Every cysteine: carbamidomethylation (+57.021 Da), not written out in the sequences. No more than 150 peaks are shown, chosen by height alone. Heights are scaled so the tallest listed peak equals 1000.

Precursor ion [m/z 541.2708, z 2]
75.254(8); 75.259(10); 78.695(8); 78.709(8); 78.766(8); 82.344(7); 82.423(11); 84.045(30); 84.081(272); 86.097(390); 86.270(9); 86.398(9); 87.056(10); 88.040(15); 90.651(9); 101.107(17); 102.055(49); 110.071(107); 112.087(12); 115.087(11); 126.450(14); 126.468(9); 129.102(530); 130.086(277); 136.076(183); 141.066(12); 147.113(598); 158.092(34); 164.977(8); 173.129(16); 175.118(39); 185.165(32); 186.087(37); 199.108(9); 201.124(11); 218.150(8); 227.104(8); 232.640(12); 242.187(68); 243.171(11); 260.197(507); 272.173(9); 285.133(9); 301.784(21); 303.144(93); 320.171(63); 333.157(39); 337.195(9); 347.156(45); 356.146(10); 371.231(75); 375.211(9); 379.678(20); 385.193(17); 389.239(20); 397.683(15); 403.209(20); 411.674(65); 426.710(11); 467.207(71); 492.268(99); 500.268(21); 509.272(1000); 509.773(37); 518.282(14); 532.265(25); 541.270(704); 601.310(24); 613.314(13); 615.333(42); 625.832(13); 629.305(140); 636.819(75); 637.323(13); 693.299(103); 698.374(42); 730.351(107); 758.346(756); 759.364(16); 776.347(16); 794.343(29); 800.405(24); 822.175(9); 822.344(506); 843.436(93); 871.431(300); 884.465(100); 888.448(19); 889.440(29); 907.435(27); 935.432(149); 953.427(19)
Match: YRM[Oxidation]PEELK (confident, 99%)
Error: -0.3 ppm
From protein: Phosphotransferase (SMACR_05818, A0A8S8ZJH6)
Protein's organism: Sordaria macrospora
Labelled peaks: 147.113 [y1], 260.197 [y2], 389.239 [y3], 518.282 [y4], 615.333 [y5], 320.171 [b2], 467.207 [b3], 693.299 [b5], 347.156 [b5++], 822.344 [b6], 411.674 [b6++], 935.432 [b7], 129.102 [y1-H2O], 130.086 [y1-NH3], 242.187 [y2-H2O], 243.171 [y2-NH3], 371.231 [y3-H2O], 500.268 [y4-H2O], 698.374 [y6-CH4SO], 303.144 [b2-NH3], 403.209 [b3-CH4SO], 629.305 [b5-CH4SO], 758.346 [b6-CH4SO], 871.431 [b7-CH4SO], 907.435 [a7], 509.272 [precursor-CH4SO++], 532.265 [precursor-H2O++], 541.270 [precursor++], 199.108 [internal PE-CO], 227.104 [internal PE], 356.146 [internal PEE], 84.045 [E-H2O immonium], 84.081 [K-NH3 immonium], 86.097 [L/I immonium], 101.107 [K immonium], 102.055 [E immonium], 112.087 [R-NH3 immonium], 136.076 [Y immonium], 509.773 [precursor-CH4SO++ 13C]

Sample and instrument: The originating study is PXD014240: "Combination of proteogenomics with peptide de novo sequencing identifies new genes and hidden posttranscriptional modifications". The material is from Sordaria macrospora. Sample conditions: strain: R19027 (wild type); genotype: wild type; genome: PRJNA391581; material: mycelium; time: 7 days; medium: BMM liquid medium; method: trypsin digestion, pH 8. Proteins were proteolysed with trypsin.